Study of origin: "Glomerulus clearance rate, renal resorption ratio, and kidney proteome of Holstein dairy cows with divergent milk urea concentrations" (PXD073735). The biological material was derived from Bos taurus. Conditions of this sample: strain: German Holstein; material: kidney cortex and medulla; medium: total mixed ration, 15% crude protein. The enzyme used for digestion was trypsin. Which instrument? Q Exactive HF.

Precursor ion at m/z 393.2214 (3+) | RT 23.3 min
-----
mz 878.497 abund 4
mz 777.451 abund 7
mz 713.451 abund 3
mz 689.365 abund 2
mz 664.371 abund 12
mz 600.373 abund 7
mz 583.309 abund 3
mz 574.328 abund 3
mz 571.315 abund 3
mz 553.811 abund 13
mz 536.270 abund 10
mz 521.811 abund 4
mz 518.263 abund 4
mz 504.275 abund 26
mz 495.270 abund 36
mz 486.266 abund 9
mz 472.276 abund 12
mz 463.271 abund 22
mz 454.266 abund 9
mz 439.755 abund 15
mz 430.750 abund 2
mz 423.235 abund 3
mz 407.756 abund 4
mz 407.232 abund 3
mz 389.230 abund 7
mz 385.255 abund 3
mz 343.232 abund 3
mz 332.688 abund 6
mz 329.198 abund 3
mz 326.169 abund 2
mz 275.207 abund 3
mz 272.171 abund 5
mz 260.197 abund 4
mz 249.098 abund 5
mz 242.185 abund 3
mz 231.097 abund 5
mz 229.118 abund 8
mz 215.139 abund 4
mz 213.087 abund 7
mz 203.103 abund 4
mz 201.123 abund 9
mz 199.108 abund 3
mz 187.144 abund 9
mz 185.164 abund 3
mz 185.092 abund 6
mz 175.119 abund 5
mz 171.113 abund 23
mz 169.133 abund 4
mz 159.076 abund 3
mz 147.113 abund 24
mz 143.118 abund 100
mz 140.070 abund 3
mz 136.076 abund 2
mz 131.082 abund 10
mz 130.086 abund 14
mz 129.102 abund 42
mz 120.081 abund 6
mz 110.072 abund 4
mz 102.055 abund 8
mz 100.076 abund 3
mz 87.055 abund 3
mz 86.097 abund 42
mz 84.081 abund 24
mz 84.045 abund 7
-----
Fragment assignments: immonium E-H2O 84.045, immonium K-NH3 84.081, immonium L/I 86.097, immonium E 102.055, y1-H2O 129.102, y1-NH3 130.086, a2 143.118, y1 147.113, b2 171.113, internal-TL-CO 187.144, internal-VE-CO 201.123, internal-ET-CO 203.103, internal-ET-H2O 213.087, internal-TL 215.139, internal-VE 229.118, internal-ET 231.097, y2-H2O 242.185, y2 260.197, y5²⁺ 332.688, y3-CH4SO 343.232, y6²⁺ 389.230, y3 407.232, y7-CH4SO²⁺ 407.756, y7-H2O²⁺ 430.750, y7²⁺ 439.755, y4-CH4SO 472.276, y8-H2O²⁺ 495.270, y8²⁺ 504.275, y4-H2O 518.263, y9-CH4SO²⁺ 521.811, y4 536.270, y9²⁺ 553.811, y5-CH4SO 600.373, y5 664.371, y6-CH4SO 713.451, y6 777.451, y7 878.497
Best candidate: AVETLKEM[Oxidation]IK - firm
Chemical formula: C51H92N12O17S
Theoretical neutral mass: 1176.6424 Da
Mass error: -0.0 ppm
Matched intensity: 79%